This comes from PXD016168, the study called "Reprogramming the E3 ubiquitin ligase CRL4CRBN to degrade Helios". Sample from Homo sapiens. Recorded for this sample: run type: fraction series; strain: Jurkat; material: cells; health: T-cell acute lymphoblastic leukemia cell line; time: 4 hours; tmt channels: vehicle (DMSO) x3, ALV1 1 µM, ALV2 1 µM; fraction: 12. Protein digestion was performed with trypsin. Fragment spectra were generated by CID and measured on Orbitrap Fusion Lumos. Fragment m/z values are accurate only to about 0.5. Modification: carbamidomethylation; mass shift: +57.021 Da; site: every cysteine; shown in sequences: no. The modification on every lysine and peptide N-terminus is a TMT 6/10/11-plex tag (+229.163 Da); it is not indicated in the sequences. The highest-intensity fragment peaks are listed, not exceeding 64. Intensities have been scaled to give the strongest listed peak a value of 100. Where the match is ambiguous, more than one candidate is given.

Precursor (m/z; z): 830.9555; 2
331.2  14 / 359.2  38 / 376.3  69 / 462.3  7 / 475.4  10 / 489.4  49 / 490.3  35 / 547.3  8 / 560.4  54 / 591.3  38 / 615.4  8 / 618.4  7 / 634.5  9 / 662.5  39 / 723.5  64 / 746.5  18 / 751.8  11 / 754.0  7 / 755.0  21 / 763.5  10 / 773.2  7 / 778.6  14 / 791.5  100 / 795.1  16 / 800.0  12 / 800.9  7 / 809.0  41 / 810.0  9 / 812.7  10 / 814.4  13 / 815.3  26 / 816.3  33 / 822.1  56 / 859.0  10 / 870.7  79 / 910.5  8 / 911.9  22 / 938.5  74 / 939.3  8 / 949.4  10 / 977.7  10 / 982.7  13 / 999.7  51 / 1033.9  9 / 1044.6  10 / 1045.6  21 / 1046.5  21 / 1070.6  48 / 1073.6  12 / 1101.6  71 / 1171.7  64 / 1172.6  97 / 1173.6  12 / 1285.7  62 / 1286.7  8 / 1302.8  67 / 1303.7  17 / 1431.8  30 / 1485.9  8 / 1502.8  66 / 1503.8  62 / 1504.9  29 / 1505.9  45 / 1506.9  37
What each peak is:
m/z 376.3: y1
m/z 489.4: y2
m/z 560.4: y3
m/z 723.5: y4
m/z 870.7: y5
m/z 999.7: y6
m/z 1070.6: y7
m/z 1171.7: y8
m/z 1302.8: y9
m/z 359.2: b1
m/z 591.3: b3
m/z 662.5: b4
m/z 791.5: b5
m/z 938.5: b6
m/z 1101.6: b7
m/z 1172.6: b8
m/z 1285.7: b9
m/z 982.7: y6-NH3
m/z 331.2: a1
m/z 462.3: a2
m/z 634.5: a4
m/z 763.5: a5
m/z 910.5: a6
m/z 822.1: parent-H2O++
m/z 1173.6: b8 isotope
m/z 1286.7: b9 isotope
m/z 1303.7: y9 isotope
Leading candidate: EMTAEFYALK 0.99
Mods: only the fixed ones
Formula: C71[13C]8H123N13[15N]2O21S
Calculated mass: 1659.8948 Da
Error: +1.0 ppm
Matched intensity: 63%
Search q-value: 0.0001
Observed mass: 1659.896 Da
Residues whose order the peaks leave open: none